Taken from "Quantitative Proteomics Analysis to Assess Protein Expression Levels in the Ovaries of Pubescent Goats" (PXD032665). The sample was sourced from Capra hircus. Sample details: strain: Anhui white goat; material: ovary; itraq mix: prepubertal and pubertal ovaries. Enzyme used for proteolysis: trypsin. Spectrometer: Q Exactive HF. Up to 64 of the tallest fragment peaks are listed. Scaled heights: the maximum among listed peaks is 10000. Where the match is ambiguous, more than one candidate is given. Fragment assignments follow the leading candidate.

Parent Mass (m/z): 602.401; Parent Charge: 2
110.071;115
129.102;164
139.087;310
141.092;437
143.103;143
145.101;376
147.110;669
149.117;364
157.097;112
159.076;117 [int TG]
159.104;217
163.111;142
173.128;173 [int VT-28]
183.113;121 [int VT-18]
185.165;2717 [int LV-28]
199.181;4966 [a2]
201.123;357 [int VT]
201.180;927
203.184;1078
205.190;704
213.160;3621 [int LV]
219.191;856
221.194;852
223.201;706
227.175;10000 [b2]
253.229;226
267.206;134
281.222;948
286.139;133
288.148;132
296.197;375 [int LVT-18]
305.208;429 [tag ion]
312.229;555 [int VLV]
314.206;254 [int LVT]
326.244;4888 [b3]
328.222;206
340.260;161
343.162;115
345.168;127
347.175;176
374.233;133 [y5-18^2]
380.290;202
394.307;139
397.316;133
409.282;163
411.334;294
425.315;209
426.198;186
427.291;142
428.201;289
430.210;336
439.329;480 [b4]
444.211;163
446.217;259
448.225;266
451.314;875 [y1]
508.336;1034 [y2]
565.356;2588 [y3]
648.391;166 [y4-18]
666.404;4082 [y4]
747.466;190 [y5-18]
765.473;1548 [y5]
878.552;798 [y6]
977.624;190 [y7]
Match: LLVLVTGGK(itraq8) [99%]
Mods: an iTRAQ 8-plex tag on K9 | Formula: C49[13C]7H102N13[15N]O14 | Calculated mass: 1202.7905 Da | Intensity explained: 75% | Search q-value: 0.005 | Order not shown by the fragments: none